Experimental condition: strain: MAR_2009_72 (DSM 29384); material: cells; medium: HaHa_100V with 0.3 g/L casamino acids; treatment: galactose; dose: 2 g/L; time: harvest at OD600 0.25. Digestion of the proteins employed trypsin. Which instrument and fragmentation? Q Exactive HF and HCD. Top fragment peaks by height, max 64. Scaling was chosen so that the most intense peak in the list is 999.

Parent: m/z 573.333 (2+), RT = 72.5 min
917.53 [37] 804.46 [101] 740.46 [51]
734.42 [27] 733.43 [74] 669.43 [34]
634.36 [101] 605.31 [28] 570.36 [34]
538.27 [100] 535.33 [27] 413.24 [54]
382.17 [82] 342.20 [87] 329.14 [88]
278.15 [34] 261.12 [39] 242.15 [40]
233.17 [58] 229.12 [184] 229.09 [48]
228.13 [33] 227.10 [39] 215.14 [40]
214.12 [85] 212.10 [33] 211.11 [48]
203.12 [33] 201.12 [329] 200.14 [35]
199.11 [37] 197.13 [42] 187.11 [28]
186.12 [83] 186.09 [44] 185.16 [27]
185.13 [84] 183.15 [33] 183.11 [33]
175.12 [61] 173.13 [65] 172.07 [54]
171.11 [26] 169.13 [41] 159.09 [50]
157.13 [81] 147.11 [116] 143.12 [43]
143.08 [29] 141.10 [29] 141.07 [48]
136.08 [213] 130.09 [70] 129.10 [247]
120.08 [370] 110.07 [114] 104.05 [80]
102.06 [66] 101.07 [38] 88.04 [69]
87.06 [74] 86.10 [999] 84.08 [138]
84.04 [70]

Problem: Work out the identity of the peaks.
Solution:
ion	m/z
y1	147.11
y5	634.36
y6	733.43
y7	804.46
b2	229.12
b3	342.20
b4	413.24
y1-H2O	129.10
y1-NH3	130.09
y5-CH4SO	570.36
y6-CH4SO	669.43
y7-CH4SO	740.46
b2-H2O	211.11
a1	88.04
a2	201.12
int. AV-CO	143.12
int. LA-CO	157.13
int. AV	171.11
int. LA	185.13
int. LQ	242.15
Imm-Q-NH3	84.04
Imm-K-NH3	84.08
Imm-L/I	86.10
Imm-Q	101.07
Imm-M	104.05

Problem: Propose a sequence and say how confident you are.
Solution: DILAVLQM[Oxidation]VK
Match probability: 0.99

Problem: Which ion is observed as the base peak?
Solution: The peak at m/z 86.10 is the ion Imm-L/I, which here means the immonium ion of leucine or isoleucine.

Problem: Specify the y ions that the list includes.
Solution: y1, y5, y6 and y7.